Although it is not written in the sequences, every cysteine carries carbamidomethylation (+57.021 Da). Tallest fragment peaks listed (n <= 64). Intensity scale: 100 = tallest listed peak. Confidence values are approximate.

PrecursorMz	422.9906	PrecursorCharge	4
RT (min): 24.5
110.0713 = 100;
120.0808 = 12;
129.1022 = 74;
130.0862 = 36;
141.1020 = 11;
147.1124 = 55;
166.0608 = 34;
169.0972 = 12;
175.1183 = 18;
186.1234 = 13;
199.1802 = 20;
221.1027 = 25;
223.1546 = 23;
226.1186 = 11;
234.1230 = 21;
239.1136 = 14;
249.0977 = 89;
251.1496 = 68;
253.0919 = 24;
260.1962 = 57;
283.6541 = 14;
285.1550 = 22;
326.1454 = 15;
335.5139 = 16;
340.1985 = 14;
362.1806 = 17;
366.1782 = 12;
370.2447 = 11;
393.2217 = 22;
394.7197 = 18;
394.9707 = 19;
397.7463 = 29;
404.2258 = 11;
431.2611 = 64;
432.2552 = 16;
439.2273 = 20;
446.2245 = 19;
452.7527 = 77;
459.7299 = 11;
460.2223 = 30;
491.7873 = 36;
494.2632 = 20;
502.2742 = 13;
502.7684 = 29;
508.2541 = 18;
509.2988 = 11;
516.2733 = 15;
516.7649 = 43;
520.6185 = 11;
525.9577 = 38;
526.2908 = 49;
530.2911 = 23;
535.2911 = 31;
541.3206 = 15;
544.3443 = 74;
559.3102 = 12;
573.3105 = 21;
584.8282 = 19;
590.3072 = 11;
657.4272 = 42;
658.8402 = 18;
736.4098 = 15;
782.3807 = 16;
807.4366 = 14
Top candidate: IHN[+0.9840]KNVSTHLIGNIK (fair, 70%) or IHNKN[+0.9840]VSTHLIGNIK (speculative, 25%)
Source protein: KICSTOR complex protein ITFG2 (ITFG2, Q969R8)
Residues: 249-263
Species: Homo sapiens
Measured neutral mass: 1687.933 Da
Identified fragments for the leading candidate:
H immonium: 110.0713
y1-H2O: 129.1022
y1-NH3: 130.0862
y1: 147.1124
internal TH-H2O: 221.1027
a2: 223.1546
internal TH: 239.1136
b2: 251.1496
internal HN[+0.9840]: 253.0919
y2: 260.1962
internal IGN: 285.1550
internal STH: 326.1454
b3: 366.1782
y14⁴⁺: 394.7197
y14⁴⁺+i: 394.9707
y7²⁺: 397.7463
y4: 431.2611
b8-H2O²⁺: 439.2273
y9²⁺: 491.7873
b9-NH3²⁺: 508.2541
b9²⁺: 516.7649
y14³⁺: 525.9577
y14³⁺+i: 526.2908
y10²⁺: 541.3206
y5: 544.3443
b10²⁺: 573.3105
b5-H2O: 590.3072
y6: 657.4272

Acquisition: Species: Homo sapiens. The enzyme used for digestion was trypsin. Precursors were fragmented using HCD.